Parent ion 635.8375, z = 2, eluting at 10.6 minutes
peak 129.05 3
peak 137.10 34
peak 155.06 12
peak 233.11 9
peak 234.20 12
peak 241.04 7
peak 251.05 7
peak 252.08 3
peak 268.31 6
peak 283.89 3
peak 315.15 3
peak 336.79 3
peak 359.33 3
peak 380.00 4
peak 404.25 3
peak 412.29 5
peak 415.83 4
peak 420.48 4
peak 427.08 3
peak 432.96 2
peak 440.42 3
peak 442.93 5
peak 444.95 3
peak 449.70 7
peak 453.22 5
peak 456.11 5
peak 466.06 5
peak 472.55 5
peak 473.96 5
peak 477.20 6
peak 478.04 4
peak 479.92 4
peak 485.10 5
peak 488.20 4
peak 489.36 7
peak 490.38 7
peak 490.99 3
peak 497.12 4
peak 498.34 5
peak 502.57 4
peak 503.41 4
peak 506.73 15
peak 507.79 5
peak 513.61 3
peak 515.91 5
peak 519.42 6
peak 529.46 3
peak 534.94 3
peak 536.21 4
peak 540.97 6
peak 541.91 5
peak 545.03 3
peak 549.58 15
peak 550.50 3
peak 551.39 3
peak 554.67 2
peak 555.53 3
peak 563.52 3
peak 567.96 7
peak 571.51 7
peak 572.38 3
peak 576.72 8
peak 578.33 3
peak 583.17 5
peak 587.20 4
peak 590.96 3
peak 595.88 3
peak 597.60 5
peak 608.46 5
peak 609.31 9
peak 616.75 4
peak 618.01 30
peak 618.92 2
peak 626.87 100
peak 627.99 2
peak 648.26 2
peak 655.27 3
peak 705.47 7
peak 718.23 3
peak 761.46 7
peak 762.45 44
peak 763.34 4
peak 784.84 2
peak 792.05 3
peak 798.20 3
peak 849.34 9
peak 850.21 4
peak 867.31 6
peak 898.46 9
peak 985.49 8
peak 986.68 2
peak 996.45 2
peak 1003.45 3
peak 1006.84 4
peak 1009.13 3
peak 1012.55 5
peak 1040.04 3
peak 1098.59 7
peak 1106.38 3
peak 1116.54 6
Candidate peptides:
1. EENK(+8.01)GGEDK(+8.01)LK(+8.01) (0.99)
Mods: a heavy SILAC label on K4, a heavy SILAC label on K9 and a heavy SILAC label on K11
Calculated mass: 1269.6627 Da
Error: -1.8 ppm
Backbone bonds with an ion: 9 of 10
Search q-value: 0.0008
Measured neutral mass: 1269.660 Da
Peak assignments:
| m/z | ion |
|---|---|
| 137.10 | y1-H2O |
| 155.06 | y1 |
| 241.04 | b2-H2O |
| 268.31 | y2 |
| 404.25 | y3 |
| 506.73 | y9 2+ |
| 519.42 | y4 |
| 626.87 | p-H2O 2+ |
| 648.26 | y5 |
| 705.47 | y6 |
| 762.45 | y7 |
| 763.34 | y7 isotope |
| 849.34 | b8-H2O |
| 867.31 | b8 |
| 898.46 | y8 |
| 985.49 | b9-H2O |
| 986.68 | b9-H2O isotope |
| 1003.45 | b9 |
| 1012.55 | y9 |
| 1098.59 | b10-H2O |
| 1116.54 | b10 |

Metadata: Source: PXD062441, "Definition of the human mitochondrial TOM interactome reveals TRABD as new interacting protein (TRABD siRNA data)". This one is from Homo sapiens. The study maps the human mitochondrial TOM complex interactome and identifies TRABD as a new interactor. In this dataset, HEK293 cells were treated with TRABD siRNA or non-targeting siRNA, SILAC labelled, and lysates were mixed to measure the effect of TRABD knockdown on the cellular proteome, in four biological replicates with a label switch. Digestion enzyme: trypsin. Peptides were fragmented with HCD and the spectra were recorded on Orbitrap Ascend. The fragment scans are low resolution (about ±0.5 m/z).